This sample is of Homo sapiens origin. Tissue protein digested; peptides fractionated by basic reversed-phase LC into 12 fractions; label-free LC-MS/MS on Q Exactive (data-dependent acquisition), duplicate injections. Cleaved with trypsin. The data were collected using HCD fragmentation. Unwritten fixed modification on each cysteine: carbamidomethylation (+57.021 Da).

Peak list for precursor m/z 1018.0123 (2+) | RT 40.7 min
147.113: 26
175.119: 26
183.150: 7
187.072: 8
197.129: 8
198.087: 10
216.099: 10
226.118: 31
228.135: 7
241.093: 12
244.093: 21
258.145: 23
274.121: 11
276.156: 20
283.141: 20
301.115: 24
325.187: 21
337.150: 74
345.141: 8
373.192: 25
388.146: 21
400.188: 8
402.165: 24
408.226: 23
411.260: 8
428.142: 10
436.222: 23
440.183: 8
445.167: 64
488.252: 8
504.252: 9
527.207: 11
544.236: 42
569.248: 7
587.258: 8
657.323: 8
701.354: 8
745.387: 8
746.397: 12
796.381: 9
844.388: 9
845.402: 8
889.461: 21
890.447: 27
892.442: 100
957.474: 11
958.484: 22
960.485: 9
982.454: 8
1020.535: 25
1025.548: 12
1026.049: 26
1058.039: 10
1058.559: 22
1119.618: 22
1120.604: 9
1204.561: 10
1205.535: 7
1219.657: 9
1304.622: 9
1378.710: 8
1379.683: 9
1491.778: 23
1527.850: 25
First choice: [Carbamyl]-TNEGVLCVVKPLNYEEK - near certain, 99%
Mods: carbamylation on the N-terminus
Molecular formula: C88H143N23O30S
Theoretical neutral mass: 2034.0092 Da
Matched intensity: 42%
Source protein: Desmocollin-2 (DSC2, Q02487)
Position in protein: 412-428
Species: Homo sapiens
Matched peaks:
y1 147.113
b2-H2O 241.093
y2-H2O 258.145
y2 276.156
internal NEG 301.115
internal PLN 325.187
internal VLC 373.192
b3 388.146
b4-NH3 428.142
b4 445.167
internal PLNY 488.252
b5-NH3 527.207
b5 544.236
b6 657.323
y12++ 746.397
y7 892.442
y8 1020.535
y11 1378.710
y12 1491.778
Probably co-isolated: SGAHSFISGLPQGYDTEVDEAGSQLSGGQR (3+, m/z 1017.48): y1 175.119, b3 216.099, y5 504.252, b6 587.258, b10 957.474, y10 960.485, y12 1204.561